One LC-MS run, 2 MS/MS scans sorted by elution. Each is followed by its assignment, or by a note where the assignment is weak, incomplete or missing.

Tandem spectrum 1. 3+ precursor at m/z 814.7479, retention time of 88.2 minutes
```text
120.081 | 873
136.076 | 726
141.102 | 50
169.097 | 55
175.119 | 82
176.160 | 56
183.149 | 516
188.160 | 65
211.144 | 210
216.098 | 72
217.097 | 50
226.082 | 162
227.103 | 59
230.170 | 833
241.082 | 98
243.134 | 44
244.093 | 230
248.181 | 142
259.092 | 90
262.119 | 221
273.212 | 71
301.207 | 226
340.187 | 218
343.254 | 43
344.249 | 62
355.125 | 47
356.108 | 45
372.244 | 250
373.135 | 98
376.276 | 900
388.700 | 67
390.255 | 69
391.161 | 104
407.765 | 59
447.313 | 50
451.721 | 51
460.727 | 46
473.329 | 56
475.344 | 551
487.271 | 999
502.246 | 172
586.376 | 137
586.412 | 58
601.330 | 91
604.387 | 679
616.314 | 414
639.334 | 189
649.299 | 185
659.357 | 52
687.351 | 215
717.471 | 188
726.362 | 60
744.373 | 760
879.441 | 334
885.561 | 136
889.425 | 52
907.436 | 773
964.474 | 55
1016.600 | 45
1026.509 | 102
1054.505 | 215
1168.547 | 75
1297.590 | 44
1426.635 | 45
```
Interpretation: (+229.16)-AAN(+0.98)EAGYFNEEMAPIEVK(+229.16) (almost certain)
Molecular formula: C103[13C]8H170N22[15N]2O35S
Monoisotopic mass: 2441.2190 Da
Share of listed intensity explained: 88%
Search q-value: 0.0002
Matched peaks:
120.08	imm F
136.08	imm Y
141.10	int. AP-CO
169.10	int. AP
183.15	int. PI-CO
211.14	int. PI
216.10	int. NE-CO
226.08	int. NE-H2O
230.17	tag ion
241.08	int. EE-H2O
243.13	int. IE
244.09	int. NE
259.09	int. EE
262.12	int. FN
273.21	a(1)
301.21	b(1)
340.19	int. PIE
344.25	a(2)
355.13	int. NEE-H2O
372.24	b(2)
373.14	int. NEE
376.28	y(1)
391.16	int. FNE
407.77	y(5)(2+)
475.34	y(2)
487.27	b(3)
586.38	y(3)-H2O
604.39	y(3)
616.31	b(4)
659.36	a(5)
687.35	b(5)
717.47	y(4)
726.36	b(6)-H2O
744.37	b(6)
879.44	a(7)
885.56	y(6)
889.43	b(7)-H2O
907.44	b(7)
1016.60	y(7)
1026.51	a(8)
1054.51	b(8)
1168.55	b(9)
1297.59	b(10)
1426.64	b(11)

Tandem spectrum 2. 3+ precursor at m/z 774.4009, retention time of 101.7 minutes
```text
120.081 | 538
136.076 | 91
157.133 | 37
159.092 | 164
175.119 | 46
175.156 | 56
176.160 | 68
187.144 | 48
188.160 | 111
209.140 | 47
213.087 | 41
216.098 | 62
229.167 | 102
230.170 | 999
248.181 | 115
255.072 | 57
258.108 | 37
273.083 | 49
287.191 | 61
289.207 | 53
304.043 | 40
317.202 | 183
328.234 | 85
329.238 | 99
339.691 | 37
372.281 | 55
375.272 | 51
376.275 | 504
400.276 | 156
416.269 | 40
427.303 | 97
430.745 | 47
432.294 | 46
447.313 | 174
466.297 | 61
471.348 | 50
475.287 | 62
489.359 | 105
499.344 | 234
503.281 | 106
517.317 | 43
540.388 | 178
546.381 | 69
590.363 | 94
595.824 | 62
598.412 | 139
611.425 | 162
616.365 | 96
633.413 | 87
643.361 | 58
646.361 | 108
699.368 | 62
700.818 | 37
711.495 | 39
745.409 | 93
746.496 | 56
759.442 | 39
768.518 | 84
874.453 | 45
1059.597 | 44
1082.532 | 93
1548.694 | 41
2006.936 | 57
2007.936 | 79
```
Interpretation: no peptide assigned

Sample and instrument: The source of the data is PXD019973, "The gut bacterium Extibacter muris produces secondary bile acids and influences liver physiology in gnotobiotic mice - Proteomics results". Source species: Mus musculus. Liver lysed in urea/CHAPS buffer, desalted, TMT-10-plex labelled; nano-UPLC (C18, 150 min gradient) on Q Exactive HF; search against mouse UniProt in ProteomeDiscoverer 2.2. The sample: material: liver. The digest was prepared with trypsin. Run on Q Exactive HF.